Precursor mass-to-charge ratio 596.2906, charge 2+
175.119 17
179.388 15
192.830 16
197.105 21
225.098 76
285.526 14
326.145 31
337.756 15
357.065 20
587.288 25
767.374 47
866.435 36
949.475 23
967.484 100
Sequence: SHTVAEASYAR (prob. 90%)
Modified residues: none
Molecular formula: C50H78N16O18
Precursor error: -1.1 ppm
Share of listed intensity explained: 83%
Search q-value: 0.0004
From protein: Unconventional myosin-Ig (Myo1g, Q5SUA5)
Species: Mus musculus
Fragment matches:
175.119 17 y1
179.388 15 none
192.830 16 none
197.105 21 a2
225.098 76 b2
285.526 14 none
326.145 31 b3
337.756 15 none
357.065 20 none
587.288 25 parent-18^2
767.374 47 y7
866.435 36 y8
949.475 23 y9-18
967.484 100 y9

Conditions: Organism of origin: Mus musculus. Cleaved with trypsin. Tandem mass spectra were obtained on Orbitrap Exploris 480 by means of HCD fragmentation.